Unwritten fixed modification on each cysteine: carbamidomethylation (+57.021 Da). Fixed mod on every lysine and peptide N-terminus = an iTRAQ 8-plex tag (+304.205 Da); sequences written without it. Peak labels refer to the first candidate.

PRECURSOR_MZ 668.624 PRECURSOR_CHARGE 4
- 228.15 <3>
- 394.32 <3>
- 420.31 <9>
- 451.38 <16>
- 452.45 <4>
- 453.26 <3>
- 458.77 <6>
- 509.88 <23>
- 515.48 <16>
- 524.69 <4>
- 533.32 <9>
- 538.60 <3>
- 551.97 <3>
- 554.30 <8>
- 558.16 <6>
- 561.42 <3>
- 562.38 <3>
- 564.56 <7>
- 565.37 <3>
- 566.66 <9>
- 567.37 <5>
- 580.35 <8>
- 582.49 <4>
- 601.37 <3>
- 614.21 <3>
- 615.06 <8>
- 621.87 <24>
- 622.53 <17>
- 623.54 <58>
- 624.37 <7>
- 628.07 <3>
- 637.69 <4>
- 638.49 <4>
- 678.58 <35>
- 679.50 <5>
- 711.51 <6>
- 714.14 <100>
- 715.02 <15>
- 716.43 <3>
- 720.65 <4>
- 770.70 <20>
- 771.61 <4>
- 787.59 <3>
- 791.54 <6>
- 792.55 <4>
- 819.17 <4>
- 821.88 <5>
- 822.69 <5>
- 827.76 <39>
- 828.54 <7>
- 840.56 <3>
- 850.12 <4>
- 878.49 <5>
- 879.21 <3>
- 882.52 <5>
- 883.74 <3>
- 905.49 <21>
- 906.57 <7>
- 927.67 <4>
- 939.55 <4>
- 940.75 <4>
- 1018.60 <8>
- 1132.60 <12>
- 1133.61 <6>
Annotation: y4^2 (394.32), b1 (420.31), y1 (451.38), y1 M+1 (452.45), y5^2 (458.77), b6^2 (509.88), y6^2 or b2-18 (515.48), b2 (533.32), y2-18 (561.42), y2-17 (562.38), y8^2 or y14-18^3 (621.87), b8^2 (623.54), y9^2 (678.58), y10^2 (714.14), y3 (716.43), y11^2 (770.70), y4 (787.59), b4 (791.54), b4 M+1 (792.55), y12^2 (827.76), b13^2 (878.49), b5 (905.49), b5 M+1 (906.57), b6 (1018.60), b7 (1132.60), b7 M+1 (1133.61)
Putative IDs:
  DLEENLNIAINVIEAHQK [0.99]
Mods: only the fixed ones
Share of listed intensity explained: 69%
Backbone bonds with an ion: 12 of 17
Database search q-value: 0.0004
Protein: Ataxin-10 (Atxn10, Q9ER24)
Order not fixed by the main ion series: I10-I13, H16-Q17

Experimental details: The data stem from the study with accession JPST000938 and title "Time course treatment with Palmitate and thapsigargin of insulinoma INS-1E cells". Derived from Rattus rattus. Sample conditions: material: INS-1E insulinoma cells; strain: INS-1E. The protein sample was treated with trypsin for digestion. Spectra were acquired by CID fragmentation; the instrument was LTQ Orbitrap Velos. MS2 resolution: low (0.5 m/z tolerance).